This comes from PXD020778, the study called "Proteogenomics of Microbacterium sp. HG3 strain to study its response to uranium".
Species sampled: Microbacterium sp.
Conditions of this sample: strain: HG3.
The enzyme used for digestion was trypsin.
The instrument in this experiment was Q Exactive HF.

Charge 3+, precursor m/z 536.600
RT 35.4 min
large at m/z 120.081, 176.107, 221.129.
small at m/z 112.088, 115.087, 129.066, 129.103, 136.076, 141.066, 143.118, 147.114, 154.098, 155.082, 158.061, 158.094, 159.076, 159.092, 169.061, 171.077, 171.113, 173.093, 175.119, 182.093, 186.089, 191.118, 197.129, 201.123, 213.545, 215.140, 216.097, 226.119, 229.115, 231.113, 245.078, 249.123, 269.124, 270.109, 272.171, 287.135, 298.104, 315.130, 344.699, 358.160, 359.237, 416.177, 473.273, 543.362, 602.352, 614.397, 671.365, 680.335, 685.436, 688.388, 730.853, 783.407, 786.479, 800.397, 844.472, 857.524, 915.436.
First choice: FTGQELDEPRYPR
How sure: 90%
Modified residues: none
Chemical formula: C71H106N20O23
Monoisotopic mass: 1606.7740 Da
Order taken from the database: G3-E8, P9-Y11
Ion assignments:
175.119,y1
272.171,y2
688.388,y5
344.699,y5++
680.335,y11++
730.853,y12++
249.123,b2
158.094,y1-NH3
671.365,y5-NH3
800.397,y6-NH3
915.436,y7-NH3
231.113,b2-H2O
221.129,a2
141.066,internal-TG-H2O
159.076,internal-TG
186.089,internal-GQ
245.078,internal-DE
315.130,internal-GQE
358.160,internal-ELD
416.177,internal-TGQE
112.088,imm(R-NH3)
120.081,imm(F)
136.076,imm(Y)
Probable second peptide in the scan: TNATAAALIAR/2 at m/z 536.81, with b2 216.097, b3 287.135, y3 359.237, y5 543.362, y6 614.397, y7 685.436, y8 786.479, y9 857.524